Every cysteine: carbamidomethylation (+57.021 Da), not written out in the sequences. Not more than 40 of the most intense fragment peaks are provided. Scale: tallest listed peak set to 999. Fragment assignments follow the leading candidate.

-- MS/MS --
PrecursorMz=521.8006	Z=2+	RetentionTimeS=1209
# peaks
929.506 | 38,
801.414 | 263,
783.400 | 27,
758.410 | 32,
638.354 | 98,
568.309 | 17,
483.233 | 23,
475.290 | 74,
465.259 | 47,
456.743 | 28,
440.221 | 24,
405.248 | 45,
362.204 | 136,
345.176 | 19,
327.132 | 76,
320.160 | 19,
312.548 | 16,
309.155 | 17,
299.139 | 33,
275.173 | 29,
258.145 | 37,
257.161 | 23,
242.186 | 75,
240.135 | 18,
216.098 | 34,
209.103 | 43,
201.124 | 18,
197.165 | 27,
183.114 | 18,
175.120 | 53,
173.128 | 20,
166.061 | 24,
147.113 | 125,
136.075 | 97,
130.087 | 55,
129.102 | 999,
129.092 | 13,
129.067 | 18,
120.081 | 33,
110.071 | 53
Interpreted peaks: y1-18 (129.102), y1-17 (130.087), Imm-Y (136.075), y1 (147.113), internal IS-28 (173.128), internal IS-18 (183.114), internal IS (201.124), internal SQ (216.098), b2 (242.186), y2-18 (257.161), y2-17 (258.145), y2 (275.173), internal YY-28 (299.139), internal YY (327.132), y3-17 (345.176), y3 (362.204), b3 (405.248), internal YYI (440.221), y7-17^2 (456.743), y7^2 (465.259), y4 (475.290), b4 (568.309), y5 (638.354), y6-18 (783.400), y6 (801.414), y7 (929.506)
Possible peptides:
  LKYYISQK | 0.99
Modifications: none
Chemical formula: C50H79N11O13
Mass error: +0.7 ppm
Share of listed intensity explained: 86%
Cleavages seen: 7 of 7
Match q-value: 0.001

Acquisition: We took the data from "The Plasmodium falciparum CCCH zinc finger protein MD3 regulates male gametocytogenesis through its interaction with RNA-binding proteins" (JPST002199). Sample details: organism: Plasmodium falciparum. enzyme=trypsin. Peptide fragmentation: HCD.